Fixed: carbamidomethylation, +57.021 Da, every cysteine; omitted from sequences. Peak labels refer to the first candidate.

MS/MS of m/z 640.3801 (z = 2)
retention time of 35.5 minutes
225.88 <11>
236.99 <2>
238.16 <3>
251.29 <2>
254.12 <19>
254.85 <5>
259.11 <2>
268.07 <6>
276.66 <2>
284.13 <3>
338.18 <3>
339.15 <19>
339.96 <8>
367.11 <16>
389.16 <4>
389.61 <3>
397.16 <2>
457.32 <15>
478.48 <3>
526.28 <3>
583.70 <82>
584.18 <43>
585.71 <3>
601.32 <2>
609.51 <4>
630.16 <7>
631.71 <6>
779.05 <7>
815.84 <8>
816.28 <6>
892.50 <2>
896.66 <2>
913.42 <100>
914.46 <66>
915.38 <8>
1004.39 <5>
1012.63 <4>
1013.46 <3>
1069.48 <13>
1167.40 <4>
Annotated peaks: y3 +ITR (389.16), y5 +QI (630.16), y6 +W (816.28), y7 +P (913.42), y7(2+) (457.32), y8 +V (1012.63), y9 +G (1069.48), y10(2+) +P (583.70), b3 +IPG (268.07), b4 +V (367.11), b9 (1004.39), y2-17 (259.11), y9-18(2+) (526.28), a4 (339.15), y7 iso1 (914.46), y8 iso1 (1013.46)
Best match: IPGVPWQIITR 0.99
PTMs: none
Chemical formula: C61H98N16O14
Calculated mass: 1278.7448 Da
Explained intensity: 69%
Bond coverage: 8 of 10
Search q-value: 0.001
Protein: PRIT domain-containing protein (A0AAU7BBB6)
Location: 519-529
Measured neutral mass: 1278.746 Da
Stretches of unproven order: Q7-I8, T10-R11

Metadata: Species of origin: Dyscophus guineti. Conditions of this sample: time: adult. The proteins underwent trypsin digestion. What were the spectra measured on? Q Exactive. Fragment tolerance: 0.5 m/z.